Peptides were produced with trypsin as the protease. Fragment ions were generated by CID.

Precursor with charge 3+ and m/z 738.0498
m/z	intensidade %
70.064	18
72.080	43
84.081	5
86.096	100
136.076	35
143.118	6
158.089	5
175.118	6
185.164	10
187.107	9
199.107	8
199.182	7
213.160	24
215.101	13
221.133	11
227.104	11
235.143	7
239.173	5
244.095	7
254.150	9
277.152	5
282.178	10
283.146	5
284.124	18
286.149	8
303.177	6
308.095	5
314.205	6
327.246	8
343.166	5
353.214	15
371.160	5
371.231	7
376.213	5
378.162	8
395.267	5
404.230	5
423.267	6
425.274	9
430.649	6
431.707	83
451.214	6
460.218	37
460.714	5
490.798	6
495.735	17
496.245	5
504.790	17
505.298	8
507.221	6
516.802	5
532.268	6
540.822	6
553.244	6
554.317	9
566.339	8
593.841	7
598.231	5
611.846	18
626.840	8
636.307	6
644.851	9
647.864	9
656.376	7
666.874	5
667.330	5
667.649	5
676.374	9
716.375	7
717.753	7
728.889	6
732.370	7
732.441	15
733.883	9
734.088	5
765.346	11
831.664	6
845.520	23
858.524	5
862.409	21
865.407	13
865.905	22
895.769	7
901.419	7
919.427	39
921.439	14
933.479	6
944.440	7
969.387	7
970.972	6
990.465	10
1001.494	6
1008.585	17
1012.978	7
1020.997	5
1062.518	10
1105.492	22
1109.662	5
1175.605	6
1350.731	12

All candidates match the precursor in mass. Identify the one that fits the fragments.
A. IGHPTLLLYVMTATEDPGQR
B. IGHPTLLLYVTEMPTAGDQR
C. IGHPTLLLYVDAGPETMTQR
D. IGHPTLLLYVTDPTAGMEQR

Option C.

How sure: confident
Labelled peaks:
ion	m/z
y(1)	175.12
y(2)	303.18
y(3)	404.23
y(5)	636.31
y(6)	765.35
y(7)	862.41
y(7)^2	431.71
y(8)	919.43
y(8)^2	460.22
y(9)	990.47
y(9)^2	495.74
y(10)	1105.49
y(10)^2	553.24
b(7)	732.44
b(8)	845.52
b(8)^2	423.27
b(9)	1008.59
b(9)^2	504.79
b(11)^2	611.85
b(13)	1350.73
y(2)-NH3	286.15
y(8)-H2O	901.42
y(8)-H2O^2	451.21
b(13)-H2O^2	666.87
a(2)	143.12
precursor-NH3^3	732.37
int VD-CO	187.11
int PT	199.11
int VD	215.10
int PE	227.10
int LY	277.15
int GPE	284.12
int PTLL	425.27
imm P	70.06
imm V	72.08
imm L/I	86.10
imm Y	136.08